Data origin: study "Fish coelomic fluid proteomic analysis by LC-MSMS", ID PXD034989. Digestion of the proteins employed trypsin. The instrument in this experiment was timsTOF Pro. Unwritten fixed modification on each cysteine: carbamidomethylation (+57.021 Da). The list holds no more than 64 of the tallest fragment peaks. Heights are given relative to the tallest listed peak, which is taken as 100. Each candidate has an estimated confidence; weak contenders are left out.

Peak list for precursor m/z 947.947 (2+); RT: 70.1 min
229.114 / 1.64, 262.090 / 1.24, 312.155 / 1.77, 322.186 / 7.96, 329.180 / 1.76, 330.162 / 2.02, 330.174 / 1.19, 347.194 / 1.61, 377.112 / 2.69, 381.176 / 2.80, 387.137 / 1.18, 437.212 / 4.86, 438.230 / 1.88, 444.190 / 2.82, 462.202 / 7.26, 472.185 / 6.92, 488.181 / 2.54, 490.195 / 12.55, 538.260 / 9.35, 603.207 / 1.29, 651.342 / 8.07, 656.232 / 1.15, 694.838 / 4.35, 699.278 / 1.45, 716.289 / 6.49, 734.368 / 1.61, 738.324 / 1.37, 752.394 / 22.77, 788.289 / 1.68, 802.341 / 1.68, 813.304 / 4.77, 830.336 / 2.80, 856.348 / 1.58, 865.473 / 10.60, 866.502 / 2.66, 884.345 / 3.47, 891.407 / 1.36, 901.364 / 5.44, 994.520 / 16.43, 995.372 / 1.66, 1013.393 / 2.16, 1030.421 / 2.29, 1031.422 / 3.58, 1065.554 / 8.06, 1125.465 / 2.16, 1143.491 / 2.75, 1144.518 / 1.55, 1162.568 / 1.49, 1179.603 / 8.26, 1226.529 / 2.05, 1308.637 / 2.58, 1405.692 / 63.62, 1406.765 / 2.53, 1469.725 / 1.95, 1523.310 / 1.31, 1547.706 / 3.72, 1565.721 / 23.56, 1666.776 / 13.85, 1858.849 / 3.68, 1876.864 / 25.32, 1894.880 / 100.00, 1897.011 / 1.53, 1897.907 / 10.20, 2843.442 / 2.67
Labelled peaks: 322.19 -> y2 +FR; 437.21 -> y3 +D; 538.26 -> y4 +T; 651.34 -> y5 +L; 752.39 -> y6 +T; 865.47 -> y7 +I; 994.52 -> y8 +E; 1065.55 -> y9 +A; 1179.60 -> y10 +N; 1308.64 -> y11 +E; 1405.69 -> y12 +P; 1565.72 -> y13 +C; 1666.78 -> y14 +T; 891.41 -> y15²⁺ +D; 229.11 -> b2 +ID; 330.16 -> b3 +T; 490.20 -> b4 +C; 716.29 -> b6 +PE; 830.34 -> b7 +N; 901.36 -> b8 +A; 1030.42 -> b9 +E; 1143.49 -> b10 +I; 1162.57 -> y10-NH3; 694.84 -> y12-NH3²⁺; 1547.71 -> y13-H2O; 312.16 -> b3-H2O; 472.19 -> b4-H2O; 813.30 -> b7-NH3; 884.35 -> b8-NH3; 1013.39 -> b9-NH3; 1226.53 -> b11-H2O; 462.20 -> a4; 802.34 -> a7; 1894.88 -> precursor; 377.11 -> internal DTC; 488.18 -> internal TCPE
Likeliest peptide: IDTCPENAEITLTDFR (very high, 99%)
Monoisotopic mass: 1893.8778 Da; Precursor neutral mass: 1893.879 Da